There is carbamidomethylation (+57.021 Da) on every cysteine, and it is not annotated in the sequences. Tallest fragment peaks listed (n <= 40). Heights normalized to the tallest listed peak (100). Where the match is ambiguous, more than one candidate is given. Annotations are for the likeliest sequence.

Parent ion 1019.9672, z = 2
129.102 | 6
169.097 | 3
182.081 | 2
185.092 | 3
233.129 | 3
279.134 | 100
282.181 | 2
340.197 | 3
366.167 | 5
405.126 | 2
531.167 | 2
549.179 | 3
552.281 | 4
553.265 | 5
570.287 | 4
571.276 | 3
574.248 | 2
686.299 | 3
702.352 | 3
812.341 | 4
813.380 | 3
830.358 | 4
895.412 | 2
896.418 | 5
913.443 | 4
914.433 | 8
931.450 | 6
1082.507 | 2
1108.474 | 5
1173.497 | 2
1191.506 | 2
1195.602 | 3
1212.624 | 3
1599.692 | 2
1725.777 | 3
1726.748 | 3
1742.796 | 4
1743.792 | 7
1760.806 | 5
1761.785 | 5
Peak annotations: 182.081 -> y1, 279.134 -> y2, 366.167 -> y3, 1108.474 -> y11, 570.287 -> b5, 931.450 -> b8, 1212.624 -> b11, 1760.806 -> b17, 1191.506 -> y12-H2O, 340.197 -> b3-H2O, 552.281 -> b5-H2O, 553.265 -> b5-NH3, 813.380 -> b7-NH3, 913.443 -> b8-H2O, 914.433 -> b8-NH3, 1082.507 -> b10-NH3, 1195.602 -> b11-NH3, 1742.796 -> b17-H2O, 169.097 -> internal-PA, 185.092 -> internal-SP, 282.181 -> internal-PAL, 405.126 -> internal-SSDD, 571.276 -> internal-PALSSD, 574.248 -> internal-PDPYT, 1743.792 -> b17-H2O isotope
Sequence: QTKPDPYTPALSSDDGSPY (good)
Modified residues: none
Molecular formula: C89H131N21O34
Monoisotopic mass: 2037.9167 Da
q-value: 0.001
Cleavage: one end was not made by the enzyme
Stretches of unproven order: Q1-D5, P6-T8, P9-L11, S12-G16

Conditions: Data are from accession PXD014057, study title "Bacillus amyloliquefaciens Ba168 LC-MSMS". The origin of the sample is Bacillus amyloliquefaciens. Experimental condition: strain: Ba168 (CGMCC 6462); material: culture supernatant proteins; medium: inorganic nitrogen medium (glucose, ammonium sulfate); time: 72 h; extract: ammonium sulfate precipitate, tryptic digest. Peptides were produced with trypsin as the protease. Source instrument: Q Exactive.